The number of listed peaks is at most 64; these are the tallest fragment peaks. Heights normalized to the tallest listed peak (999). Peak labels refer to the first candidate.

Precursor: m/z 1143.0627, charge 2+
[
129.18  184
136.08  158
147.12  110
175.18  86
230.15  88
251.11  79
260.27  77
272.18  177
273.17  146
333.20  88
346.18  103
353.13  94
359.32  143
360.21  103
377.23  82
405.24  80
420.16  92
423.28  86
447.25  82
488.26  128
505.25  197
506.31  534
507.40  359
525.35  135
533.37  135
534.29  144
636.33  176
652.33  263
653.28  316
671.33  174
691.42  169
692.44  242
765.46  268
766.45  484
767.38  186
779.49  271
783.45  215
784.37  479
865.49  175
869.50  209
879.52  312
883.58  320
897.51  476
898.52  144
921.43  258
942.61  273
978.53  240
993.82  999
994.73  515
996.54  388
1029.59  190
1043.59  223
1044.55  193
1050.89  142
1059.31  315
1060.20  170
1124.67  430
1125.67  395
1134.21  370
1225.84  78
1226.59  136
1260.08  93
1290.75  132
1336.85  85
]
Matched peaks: 129.18 is y1-H2O | 136.08 is Y immonium | 147.12 is y1 | 260.27 is y2 | 405.24 is y3-H2O | 423.28 is y3 | 525.35 is b5-H2O | 533.37 is y4-H2O | 534.29 is y4-NH3 | 653.28 is b6-H2O | 671.33 is b6 | 783.45 is b7-NH3 | 1059.31 is b9 | 1060.20 is b9 iso1 | 1134.21 is parent-H2O++ | 1226.59 is y10
Candidate: LATKEQEMQECTTQIQYLK (prob. 90%)
Modifications: none; Molecular formula: C97H161N25O34S2; Calculated monoisotopic mass: 2284.1079 Da; Matched intensity: 20%; Backbone bonds with an ion: 5 of 18; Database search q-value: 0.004; Source protein: Pre-mRNA-splicing regulator WTAP (Wtap, Q9ER69); Precursor neutral mass: 2284.111 Da; Order taken from the database: L1-Q6, E7-Q9, E10-Q16

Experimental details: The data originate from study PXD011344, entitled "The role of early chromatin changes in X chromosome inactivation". Sample organism: Mus musculus. The study examines the order of chromatin and transcription changes during X chromosome loss of activity, induced by doxycycline-driven Xist expression in female mouse embryonic stem cells. To find HDAC3 interaction partners, anti-FLAG immunoprecipitations from endogenously 3xFLAG-tagged HDAC3 cells were compared with untagged parental cells by label-free mass spectrometry, in five replicates each. Conditions of this sample: strain: TX1072 female embryonic stem cell line or derived clone; material: embryonic stem cell nuclear extract; extract: anti-FLAG immunoprecipitation, on-bead digest. The digesting enzyme was trypsin. Fragment spectra were generated by HCD and measured on Orbitrap Fusion. Fragment tolerance: 0.5 m/z.